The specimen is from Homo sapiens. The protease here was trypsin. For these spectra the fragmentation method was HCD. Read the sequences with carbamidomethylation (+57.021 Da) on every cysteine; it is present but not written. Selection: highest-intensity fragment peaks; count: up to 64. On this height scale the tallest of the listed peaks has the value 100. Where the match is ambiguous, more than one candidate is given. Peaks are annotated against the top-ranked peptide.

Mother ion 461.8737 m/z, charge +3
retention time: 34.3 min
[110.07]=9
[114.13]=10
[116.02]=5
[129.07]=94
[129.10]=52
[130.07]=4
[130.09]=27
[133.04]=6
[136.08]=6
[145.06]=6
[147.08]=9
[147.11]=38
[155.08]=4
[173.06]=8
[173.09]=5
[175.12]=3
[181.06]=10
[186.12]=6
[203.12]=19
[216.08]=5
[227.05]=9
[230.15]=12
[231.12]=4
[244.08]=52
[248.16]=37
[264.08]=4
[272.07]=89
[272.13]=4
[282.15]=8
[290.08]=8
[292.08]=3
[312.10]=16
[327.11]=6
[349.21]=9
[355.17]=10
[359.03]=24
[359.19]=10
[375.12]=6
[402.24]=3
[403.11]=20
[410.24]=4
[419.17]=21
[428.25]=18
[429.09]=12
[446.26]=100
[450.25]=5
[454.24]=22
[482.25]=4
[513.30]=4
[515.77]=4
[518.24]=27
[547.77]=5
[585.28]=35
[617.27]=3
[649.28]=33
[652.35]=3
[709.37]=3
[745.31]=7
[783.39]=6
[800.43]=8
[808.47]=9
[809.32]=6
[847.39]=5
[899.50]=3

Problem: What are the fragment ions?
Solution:
y1: 147.11
y2: 248.16
y3: 349.21
y4: 446.26
y8 2+: 482.25
y9 2+: 547.77
b2: 290.08
y1-H2O: 129.10
y1-NH3: 130.09
y2-H2O: 230.15
y4-H2O: 428.25
y7-CH4SO: 800.43
y8-CH4SO 2+: 450.25
y9-CH4SO 2+: 515.77
b2-H2O: 272.07
b3-H2O: 403.11
int(M[+15.9949]RD): 419.17
int(VM[+15.9949]RD): 518.24
imm C(cam): 133.04

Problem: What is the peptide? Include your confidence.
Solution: ECMVM[+15.9949]RDPTTK
Reliability: 0.99

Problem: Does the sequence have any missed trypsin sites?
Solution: n = 1; after R6.

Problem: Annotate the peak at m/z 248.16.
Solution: The peak at m/z 248.16 is the ion y2, which here means the last 2 residues (TK), charge 1+.